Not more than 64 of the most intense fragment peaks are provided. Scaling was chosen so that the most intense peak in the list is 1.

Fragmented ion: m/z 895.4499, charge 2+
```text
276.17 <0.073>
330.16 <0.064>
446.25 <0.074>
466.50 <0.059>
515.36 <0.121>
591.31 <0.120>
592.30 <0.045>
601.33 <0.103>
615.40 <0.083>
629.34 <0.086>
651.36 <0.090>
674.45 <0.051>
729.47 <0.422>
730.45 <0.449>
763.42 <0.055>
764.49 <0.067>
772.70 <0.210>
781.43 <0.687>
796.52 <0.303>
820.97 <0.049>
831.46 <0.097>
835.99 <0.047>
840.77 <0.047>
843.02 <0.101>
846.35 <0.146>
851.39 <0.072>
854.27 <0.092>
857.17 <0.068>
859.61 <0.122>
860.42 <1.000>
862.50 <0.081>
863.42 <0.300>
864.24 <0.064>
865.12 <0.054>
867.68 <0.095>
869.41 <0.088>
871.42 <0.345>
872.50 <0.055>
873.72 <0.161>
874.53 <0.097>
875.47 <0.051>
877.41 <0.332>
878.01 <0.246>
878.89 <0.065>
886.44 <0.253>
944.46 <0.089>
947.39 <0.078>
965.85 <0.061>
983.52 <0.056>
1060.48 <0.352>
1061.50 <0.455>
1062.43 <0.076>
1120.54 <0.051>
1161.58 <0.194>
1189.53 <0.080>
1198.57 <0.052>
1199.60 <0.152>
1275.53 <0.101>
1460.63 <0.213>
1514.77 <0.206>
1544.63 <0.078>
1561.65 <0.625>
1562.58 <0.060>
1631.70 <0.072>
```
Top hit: [TMT6plex]-GQSVNMTDVNGQTPL [secure]
Mods: a TMT 6/10/11-plex tag on the N-terminus | Molecular formula: C71[13C]4H125N20[15N]O27S | Precursor error: -1.5 ppm | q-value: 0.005 | Source protein: Palmitoyltransferase ZDHHC13 (ZDHHC13, Q8IUH4) | Protein positions: 172-186 | Observed mass: 1788.885 Da | Peptide ends: one end was not made by the enzyme | Stretches of unproven order: G1-V4, N5-M6, G11-Q12, P14-L15
Explained peaks:
```text
276.17 <0.073> "n/a"
330.16 <0.064> "y3"
446.25 <0.074> "n/a"
466.50 <0.059> "n/a"
515.36 <0.121> "y5"
591.31 <0.120> "n/a"
592.30 <0.045> "n/a"
601.33 <0.103> "b4"
615.40 <0.083> "n/a"
629.34 <0.086> "y6"
651.36 <0.090> "n/a"
674.45 <0.051> "n/a"
729.47 <0.422> "n/a"
730.45 <0.449> "n/a"
763.42 <0.055> "n/a"
764.49 <0.067> "n/a"
772.70 <0.210> "n/a"
781.43 <0.687> "n/a"
796.52 <0.303> "n/a"
820.97 <0.049> "n/a"
831.46 <0.097> "n/a"
835.99 <0.047> "n/a"
840.77 <0.047> "n/a"
843.02 <0.101> "n/a"
846.35 <0.146> "b6"
851.39 <0.072> "n/a"
854.27 <0.092> "n/a"
857.17 <0.068> "n/a"
859.61 <0.122> "n/a"
860.42 <1.000> "n/a"
862.50 <0.081> "n/a"
863.42 <0.300> "n/a"
864.24 <0.064> "n/a"
865.12 <0.054> "n/a"
867.68 <0.095> "n/a"
869.41 <0.088> "n/a"
871.42 <0.345> "n/a"
872.50 <0.055> "n/a"
873.72 <0.161> "n/a"
874.53 <0.097> "n/a"
875.47 <0.051> "n/a"
877.41 <0.332> "n/a"
878.01 <0.246> "n/a"
878.89 <0.065> "n/a"
886.44 <0.253> "parent-H2O^2"
944.46 <0.089> "y9"
947.39 <0.078> "b7"
965.85 <0.061> "n/a"
983.52 <0.056> "n/a"
1060.48 <0.352> "n/a"
1061.50 <0.455> "n/a"
1062.43 <0.076> "b8"
1120.54 <0.051> "n/a"
1161.58 <0.194> "b9"
1189.53 <0.080> "y11"
1198.57 <0.052> "n/a"
1199.60 <0.152> "n/a"
1275.53 <0.101> "b10"
1460.63 <0.213> "b12"
1514.77 <0.206> "n/a"
1544.63 <0.078> "b13-NH3"
1561.65 <0.625> "b13"
1562.58 <0.060> "b13 isotope"
1631.70 <0.072> "n/a"
```

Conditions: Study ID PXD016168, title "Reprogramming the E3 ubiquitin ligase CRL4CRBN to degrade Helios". The origin of the sample is Homo sapiens. The sample: run type: fraction series; strain: Jurkat; material: cells; health: T-cell acute lymphoblastic leukemia cell line; time: 4 hours; tmt channels: vehicle (DMSO) x3, ALV1 1 µM, ALV2 1 µM; fraction: 5. Proteins were proteolysed with trypsin. Note that the data were acquired on Orbitrap Fusion Lumos with CID fragmentation. Fragment masses are of low resolution, good to about 0.5 m/z.